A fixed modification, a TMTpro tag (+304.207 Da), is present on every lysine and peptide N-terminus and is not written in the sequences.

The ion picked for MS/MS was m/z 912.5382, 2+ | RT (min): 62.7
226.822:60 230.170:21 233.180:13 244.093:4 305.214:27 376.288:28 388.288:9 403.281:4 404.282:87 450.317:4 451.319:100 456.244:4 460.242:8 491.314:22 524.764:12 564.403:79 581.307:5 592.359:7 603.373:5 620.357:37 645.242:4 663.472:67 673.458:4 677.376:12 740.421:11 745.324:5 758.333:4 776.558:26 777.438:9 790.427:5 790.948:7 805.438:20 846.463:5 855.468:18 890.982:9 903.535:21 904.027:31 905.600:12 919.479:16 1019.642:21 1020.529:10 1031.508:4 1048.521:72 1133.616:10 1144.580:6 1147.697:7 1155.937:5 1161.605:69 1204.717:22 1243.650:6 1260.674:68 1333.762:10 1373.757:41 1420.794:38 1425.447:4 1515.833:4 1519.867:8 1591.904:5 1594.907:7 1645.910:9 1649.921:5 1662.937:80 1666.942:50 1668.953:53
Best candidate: VSEGQNEIVLK, firm
Mods: only the fixed ones
Chemical formula: C68[13C]14H140N16[15N]4O25
Calculated mass: 1823.0650 Da
Explained intensity: 69%
Cleavages seen: 10 of 10
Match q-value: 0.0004
Order not fixed by the main ion series: none
Matched peaks:
y1: 451.32
b1: 404.28
y2: 564.40
b7: 1048.52
b8: 1161.61
b9: 1260.67
y3: 663.47
b10: 1373.76
y10: 1420.79
b3: 620.36
p-NH3²⁺: 904.03
a1: 376.29
cleaved tag: 305.21
y4: 776.56
b2: 491.31
y8: 1204.72
p-H2O²⁺: 903.54
y6: 1019.64
b5: 805.44
b6: 919.48
y5: 905.60
b4: 677.38
a8: 1133.62
y9: 1333.76
a7: 1020.53
a5: 777.44
y7: 1147.70
a3: 592.36
b9-NH3: 1243.65
b8-NH3: 1144.58
internal-NE: 244.09
internal-NEIV: 456.24

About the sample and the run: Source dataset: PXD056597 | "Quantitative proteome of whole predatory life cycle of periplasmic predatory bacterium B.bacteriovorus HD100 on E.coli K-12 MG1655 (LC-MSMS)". The sample was sourced from Bdellovibrio bacteriovorus HD100. Recorded for this sample: strain: HD100 and K-12 MG1655; material: cell pellet; genotype: wild type; medium: Ca/HEPES buffer. Proteins were subjected to digestion with trypsin. Measurements were performed with Orbitrap Fusion Lumos as the instrument.